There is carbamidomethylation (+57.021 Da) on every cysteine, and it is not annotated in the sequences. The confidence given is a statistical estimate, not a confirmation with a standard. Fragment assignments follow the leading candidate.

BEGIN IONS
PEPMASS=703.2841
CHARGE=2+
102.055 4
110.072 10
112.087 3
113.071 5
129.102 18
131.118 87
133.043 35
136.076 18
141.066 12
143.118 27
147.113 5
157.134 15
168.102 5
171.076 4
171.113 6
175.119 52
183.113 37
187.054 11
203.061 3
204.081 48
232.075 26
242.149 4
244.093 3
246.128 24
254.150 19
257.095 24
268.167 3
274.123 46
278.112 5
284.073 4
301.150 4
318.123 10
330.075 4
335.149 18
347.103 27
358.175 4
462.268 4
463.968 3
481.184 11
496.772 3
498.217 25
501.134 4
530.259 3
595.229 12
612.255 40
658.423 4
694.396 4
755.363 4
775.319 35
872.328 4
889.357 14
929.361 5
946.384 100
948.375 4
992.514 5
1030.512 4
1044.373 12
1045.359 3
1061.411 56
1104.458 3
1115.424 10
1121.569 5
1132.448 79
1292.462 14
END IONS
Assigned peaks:
mz,ion
175.119,y1 +R
335.149,y2 +C
498.217,y3 +Y
612.255,y4 +N
775.319,y5 +Y
889.357,y6 +N
946.384,y7 +G
1061.411,y8 +D
1132.448,y9 +A
274.123,b2 +IC
318.123,y2-NH3
481.184,y3-NH3
595.229,y4-NH3
872.328,y6-NH3
929.361,y7-NH3
1044.373,y8-NH3
1115.424,y9-NH3
246.128,a2
204.081,internal CA-CO
232.075,internal CA
244.093,internal ADG
278.112,internal NY
347.103,internal CAD
112.087,Imm-R-NH3
133.043,Imm-C(cam)
136.076,Imm-Y
Sequences that fit:
1. ICADGNYNYCR 99%
Calculated monoisotopic mass: 1404.5551 Da
Mass error: -1.0 ppm
Matched intensity: 65%
Backbone bonds with an ion: 9 of 10
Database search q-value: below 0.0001
Protein: alcohol dehydrogenase (NADP(+)) (NCU08402, Q7SC51)
Protein positions: 112-122
Stretches of unproven order: I1-C2

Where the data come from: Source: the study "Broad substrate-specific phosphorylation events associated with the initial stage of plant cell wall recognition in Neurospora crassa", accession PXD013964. Organism: Neurospora crassa. Sample conditions: strain: FGSC 2489; genotype: wild type; medium: Vogel's salts, pre-grown on 2% sucrose; treatment: D-galacturonic acid + L-rhamnose; dose: 1 mM each; time: 2 minute. Proteins were subjected to digestion with trypsin. Mass spectrometer used: Q Exactive.